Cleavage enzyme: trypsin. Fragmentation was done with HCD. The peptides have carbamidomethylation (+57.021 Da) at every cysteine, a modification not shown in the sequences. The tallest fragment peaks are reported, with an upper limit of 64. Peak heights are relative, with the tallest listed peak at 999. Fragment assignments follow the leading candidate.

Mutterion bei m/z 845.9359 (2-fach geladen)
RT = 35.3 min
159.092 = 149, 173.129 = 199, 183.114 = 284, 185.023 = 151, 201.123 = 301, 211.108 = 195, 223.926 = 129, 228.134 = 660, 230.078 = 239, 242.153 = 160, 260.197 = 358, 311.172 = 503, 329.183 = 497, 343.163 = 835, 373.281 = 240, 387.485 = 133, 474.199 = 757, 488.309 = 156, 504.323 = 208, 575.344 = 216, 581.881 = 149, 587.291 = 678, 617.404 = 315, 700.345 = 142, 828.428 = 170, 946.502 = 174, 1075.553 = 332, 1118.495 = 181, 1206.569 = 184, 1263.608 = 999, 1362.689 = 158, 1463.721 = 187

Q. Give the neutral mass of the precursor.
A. Using (m/z − 1.00728) × 2, the mass is 1689.857 Da.

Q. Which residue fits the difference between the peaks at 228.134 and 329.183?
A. A gap of 101.049 fits threonine (T), residue mass 101.048.

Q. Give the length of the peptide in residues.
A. 15 residues long.

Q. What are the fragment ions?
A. 260.197 [y(2) +IK], 488.309 [y(4) +LD], 575.344 [y(5) +S], 946.502 [y(8) +EEL], 1075.553 [y(9) +E], 1206.569 [y(10) +M], 1263.608 [y(11) +G], 1362.689 [y(12) +V], 1463.721 [y(13) +T], 228.134 [b(2) +LN], 329.183 [b(3) +T], 211.108 [b(2)-NH3], 311.172 [b(3)-H2O], 173.129 [int. TV-CO], 183.114 [int. TV-H2O], 201.123 [int. TV]

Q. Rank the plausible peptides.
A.
  LNTVGMEEELSLDIK | 99%

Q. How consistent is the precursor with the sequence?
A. The m/z should be 845.9320 in theory, so the error is +4.6 ppm.